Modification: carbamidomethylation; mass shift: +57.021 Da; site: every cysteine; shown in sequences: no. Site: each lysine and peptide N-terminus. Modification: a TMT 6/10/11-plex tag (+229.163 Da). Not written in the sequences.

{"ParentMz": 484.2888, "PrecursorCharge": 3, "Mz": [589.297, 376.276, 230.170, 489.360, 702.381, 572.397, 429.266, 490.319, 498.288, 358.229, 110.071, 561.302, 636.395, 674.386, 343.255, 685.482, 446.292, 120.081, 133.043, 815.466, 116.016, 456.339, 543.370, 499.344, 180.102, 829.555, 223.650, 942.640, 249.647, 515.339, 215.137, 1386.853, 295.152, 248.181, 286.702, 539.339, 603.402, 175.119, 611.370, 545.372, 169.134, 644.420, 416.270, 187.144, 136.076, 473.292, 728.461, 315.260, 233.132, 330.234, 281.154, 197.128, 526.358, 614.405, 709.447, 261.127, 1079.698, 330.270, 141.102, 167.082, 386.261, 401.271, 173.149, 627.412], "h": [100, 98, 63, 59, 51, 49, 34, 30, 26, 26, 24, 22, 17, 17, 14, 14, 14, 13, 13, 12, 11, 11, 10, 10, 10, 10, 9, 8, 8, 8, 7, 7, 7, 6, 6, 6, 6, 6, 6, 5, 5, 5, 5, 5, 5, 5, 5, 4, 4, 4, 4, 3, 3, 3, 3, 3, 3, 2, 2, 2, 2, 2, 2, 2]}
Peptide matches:
#1 QACILM[+15.9949]IK - confident, 99%
Mods: oxidation on M6
Calculated monoisotopic mass: 1449.8453 Da
Error: -0.5 ppm
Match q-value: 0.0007
Protein's organism: Homo sapiens
Observed mass: 1449.845 Da
Peak assignments:
ion	m/z
immonium C(cam)	133.04
intact tag	230.17
internal LM[+15.9949]-CO	233.13
internal LM[+15.9949]	261.13
a1	330.23
b1	358.23
y1	376.28
a2	401.27
b2	429.27
y2	489.36
a3	561.30
y3-CH4SO	572.40
b3	589.30
y3	636.40
a4	674.39
y4-CH4SO	685.48
b4	702.38
b5	815.47

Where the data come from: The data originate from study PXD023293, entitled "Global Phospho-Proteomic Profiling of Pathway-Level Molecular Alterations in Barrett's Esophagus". Origin (species): Homo sapiens. Experimental condition: material: esophageal biopsy; multiplexed: Barrett's esophagus, paired adjacent normal and non-Barrett's control biopsies. Enzymatic digestion was performed using trypsin. Instrument = Q Exactive HF-X. Peaks come from MaxQuant's processed lists, in which most multiply charged fragments are given as 1+.